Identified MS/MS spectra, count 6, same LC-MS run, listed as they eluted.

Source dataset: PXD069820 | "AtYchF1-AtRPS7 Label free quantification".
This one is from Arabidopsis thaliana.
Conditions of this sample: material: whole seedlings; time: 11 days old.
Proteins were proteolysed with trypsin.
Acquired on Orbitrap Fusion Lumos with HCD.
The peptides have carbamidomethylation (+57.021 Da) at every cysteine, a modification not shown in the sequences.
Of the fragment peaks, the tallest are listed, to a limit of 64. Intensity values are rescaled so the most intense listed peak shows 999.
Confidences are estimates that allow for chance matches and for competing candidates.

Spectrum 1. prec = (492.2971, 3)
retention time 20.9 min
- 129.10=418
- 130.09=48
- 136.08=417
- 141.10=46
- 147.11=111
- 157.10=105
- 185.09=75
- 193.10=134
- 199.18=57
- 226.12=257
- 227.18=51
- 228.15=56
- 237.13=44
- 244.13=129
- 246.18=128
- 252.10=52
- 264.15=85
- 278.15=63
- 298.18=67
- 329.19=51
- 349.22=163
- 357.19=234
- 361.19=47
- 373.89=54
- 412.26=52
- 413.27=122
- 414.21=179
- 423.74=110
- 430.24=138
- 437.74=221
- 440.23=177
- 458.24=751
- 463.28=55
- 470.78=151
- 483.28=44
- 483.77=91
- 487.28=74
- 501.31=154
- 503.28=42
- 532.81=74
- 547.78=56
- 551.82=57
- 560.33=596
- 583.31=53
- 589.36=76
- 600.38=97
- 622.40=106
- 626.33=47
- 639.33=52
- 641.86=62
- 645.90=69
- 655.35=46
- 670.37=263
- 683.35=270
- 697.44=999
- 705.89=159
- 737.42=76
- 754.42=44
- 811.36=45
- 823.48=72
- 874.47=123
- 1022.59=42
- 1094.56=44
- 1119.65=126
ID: SPLLLQSNPIHKK
Confidence: 0.90
Identified fragments:
* 129.10 = y1-H2O
* 130.09 = y1-NH3
* 147.11 = y1
* 157.10 = a2
* 185.09 = b2
* 298.18 = b3
* 412.26 = y3
* 463.28 = y12³⁺
* 532.81 = y9²⁺
* 589.36 = y10²⁺
* 622.40 = y5
* 645.90 = y11²⁺
* 823.48 = y7
Likely co-fragmented peptide: RAETPAGYPCIRPIHVK, charge 4, m/z 492.02; its peaks: b2 228.15, y2 246.18, b3 357.19, b4 458.24, b6 626.33, b7 683.35, y8 1022.59, y9 1119.65

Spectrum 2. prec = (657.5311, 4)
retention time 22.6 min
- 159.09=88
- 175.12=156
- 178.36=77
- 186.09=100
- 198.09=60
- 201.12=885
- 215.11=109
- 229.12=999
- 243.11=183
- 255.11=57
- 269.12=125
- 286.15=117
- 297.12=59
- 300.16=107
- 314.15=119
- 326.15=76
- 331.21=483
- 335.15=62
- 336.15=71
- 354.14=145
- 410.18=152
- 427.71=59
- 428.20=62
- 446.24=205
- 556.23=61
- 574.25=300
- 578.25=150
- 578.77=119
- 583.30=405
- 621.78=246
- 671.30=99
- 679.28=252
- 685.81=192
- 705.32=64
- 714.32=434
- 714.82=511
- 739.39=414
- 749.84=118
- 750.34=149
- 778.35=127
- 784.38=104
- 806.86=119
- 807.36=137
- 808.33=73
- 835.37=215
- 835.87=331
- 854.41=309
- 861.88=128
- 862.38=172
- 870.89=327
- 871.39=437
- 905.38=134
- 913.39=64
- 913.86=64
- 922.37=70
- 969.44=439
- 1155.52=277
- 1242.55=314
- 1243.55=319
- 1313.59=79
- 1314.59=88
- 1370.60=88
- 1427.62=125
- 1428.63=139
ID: KADGSDPLEEYCKDNPETNECR
Confidence: 0.90
Identified fragments:
* 175.12 = y1
* 335.15 = y2
* 336.15 = b7²⁺
* 556.23 = b6-H2O
* 574.25 = b6
* 671.30 = b7
* 679.28 = y5
* 784.38 = b8
* 808.33 = y6
* 861.88 = b15²⁺
* 862.38 = b15²⁺ M+1
* 905.38 = y7
* 913.86 = y14-NH3²⁺
* 922.37 = y14²⁺

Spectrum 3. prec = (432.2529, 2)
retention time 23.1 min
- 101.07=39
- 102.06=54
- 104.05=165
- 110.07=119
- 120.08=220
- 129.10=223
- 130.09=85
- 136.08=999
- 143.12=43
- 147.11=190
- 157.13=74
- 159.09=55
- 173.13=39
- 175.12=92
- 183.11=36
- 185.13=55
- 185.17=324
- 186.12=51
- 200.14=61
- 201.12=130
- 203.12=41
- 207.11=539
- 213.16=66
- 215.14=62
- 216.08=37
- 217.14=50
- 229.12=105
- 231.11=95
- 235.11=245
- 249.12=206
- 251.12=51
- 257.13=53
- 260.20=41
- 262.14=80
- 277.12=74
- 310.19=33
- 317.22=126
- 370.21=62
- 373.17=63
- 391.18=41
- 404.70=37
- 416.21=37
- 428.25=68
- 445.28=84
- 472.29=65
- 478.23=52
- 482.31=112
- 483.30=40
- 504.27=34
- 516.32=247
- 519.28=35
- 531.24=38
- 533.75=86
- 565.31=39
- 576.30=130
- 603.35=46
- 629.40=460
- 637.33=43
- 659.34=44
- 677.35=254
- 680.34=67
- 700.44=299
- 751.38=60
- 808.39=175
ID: YALEVLR
Confidence: 0.95
Identified fragments:
* 102.06 = imm(E)
* 136.08 = imm(Y)
* 175.12 = y1
* 207.11 = a2
* 235.11 = b2
* 516.32 = y4
* 576.30 = b5
* 629.40 = y5
* 700.44 = y6
Likely co-fragmented peptide: LVEFMTGKEDK, charge 3, m/z 432.89; its peaks: y1 147.11, b2 213.16, y2 262.14, y3 391.18, y4 519.28, y6 677.35, y7 808.39

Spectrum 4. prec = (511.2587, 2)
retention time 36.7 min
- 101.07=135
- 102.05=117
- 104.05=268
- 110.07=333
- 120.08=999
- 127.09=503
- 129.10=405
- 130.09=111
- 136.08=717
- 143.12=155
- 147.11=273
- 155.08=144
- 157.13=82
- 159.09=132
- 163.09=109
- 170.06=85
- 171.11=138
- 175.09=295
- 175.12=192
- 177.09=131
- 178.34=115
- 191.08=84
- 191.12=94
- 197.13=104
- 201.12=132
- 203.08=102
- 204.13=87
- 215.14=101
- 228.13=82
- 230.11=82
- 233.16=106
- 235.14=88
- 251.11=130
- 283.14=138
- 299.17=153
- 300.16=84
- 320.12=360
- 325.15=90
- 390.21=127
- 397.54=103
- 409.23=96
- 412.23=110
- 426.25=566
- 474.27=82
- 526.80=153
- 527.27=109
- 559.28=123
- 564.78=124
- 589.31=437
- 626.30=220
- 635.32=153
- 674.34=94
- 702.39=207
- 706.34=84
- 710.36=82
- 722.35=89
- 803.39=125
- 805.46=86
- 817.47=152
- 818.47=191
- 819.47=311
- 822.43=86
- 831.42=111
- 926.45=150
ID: DGFLYPPGR
Confidence: 0.98
Identified fragments:
* 120.08 = imm(F)
* 136.08 = imm(Y)
* 175.12 = y1
* 320.12 = b3
* 426.25 = y4
* 589.31 = y5
* 702.39 = y6

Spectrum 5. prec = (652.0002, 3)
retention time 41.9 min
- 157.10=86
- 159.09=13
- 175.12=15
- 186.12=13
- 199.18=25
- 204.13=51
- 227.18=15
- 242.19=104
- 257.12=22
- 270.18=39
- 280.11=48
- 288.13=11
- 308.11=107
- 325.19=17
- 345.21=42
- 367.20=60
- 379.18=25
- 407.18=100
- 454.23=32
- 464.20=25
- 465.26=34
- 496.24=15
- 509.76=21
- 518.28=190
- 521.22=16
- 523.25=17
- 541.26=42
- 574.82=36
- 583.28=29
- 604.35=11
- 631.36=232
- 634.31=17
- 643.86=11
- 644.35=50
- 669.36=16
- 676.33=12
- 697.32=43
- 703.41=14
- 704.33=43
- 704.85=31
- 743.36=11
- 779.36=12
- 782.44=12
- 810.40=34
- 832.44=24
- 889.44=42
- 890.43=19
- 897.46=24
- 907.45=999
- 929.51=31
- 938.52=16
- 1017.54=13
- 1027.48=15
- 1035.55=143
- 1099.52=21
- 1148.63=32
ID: AGQIVTWVSDPMHGNTIK
Confidence: 0.90
Identified fragments:
* 159.09 = imm(W)
* 242.19 = y2-H2O
* 257.12 = b3
* 541.26 = y10-H2O²⁺
* 669.36 = y6
* 743.36 = y13²⁺
* 897.46 = y8
* 1099.52 = y10

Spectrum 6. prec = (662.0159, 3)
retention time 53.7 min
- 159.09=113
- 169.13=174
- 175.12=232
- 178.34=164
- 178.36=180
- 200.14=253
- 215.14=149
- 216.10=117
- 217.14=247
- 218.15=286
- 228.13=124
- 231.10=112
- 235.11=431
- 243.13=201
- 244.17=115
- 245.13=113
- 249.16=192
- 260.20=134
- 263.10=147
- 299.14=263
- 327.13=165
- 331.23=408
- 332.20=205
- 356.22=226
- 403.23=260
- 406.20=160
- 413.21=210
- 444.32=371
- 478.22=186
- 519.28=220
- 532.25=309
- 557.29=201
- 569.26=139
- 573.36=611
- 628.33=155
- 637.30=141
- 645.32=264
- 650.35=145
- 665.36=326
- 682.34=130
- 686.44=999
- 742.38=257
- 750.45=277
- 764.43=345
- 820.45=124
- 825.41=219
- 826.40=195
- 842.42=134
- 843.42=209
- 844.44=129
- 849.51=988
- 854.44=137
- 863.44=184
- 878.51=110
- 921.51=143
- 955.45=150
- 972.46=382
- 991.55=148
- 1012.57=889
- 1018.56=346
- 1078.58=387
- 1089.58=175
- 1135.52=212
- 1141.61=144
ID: AKELDANTEYYIELLAK
Confidence: 0.99
Identified fragments:
* 200.14 = b2
* 215.14 = internal EL-CO
* 216.10 = internal NT
* 218.15 = y2
* 231.10 = internal TE
* 243.13 = internal EL
* 299.14 = internal YY-CO
* 327.13 = internal YY
* 331.23 = y3
* 356.22 = internal IEL
* 406.20 = internal YIE
* 413.21 = b8-H2O²⁺
* 444.32 = y4
* 478.22 = b9-NH3²⁺
* 519.28 = internal YIEL
* 557.29 = b5
* 573.36 = y5
* 628.33 = b6
* 686.44 = y6
* 742.38 = b7
* 825.41 = b8-H2O
* 843.42 = b8
* 849.51 = y7
* 972.46 = b9
* 1012.57 = y8
* 1135.52 = b10
* 1141.61 = y9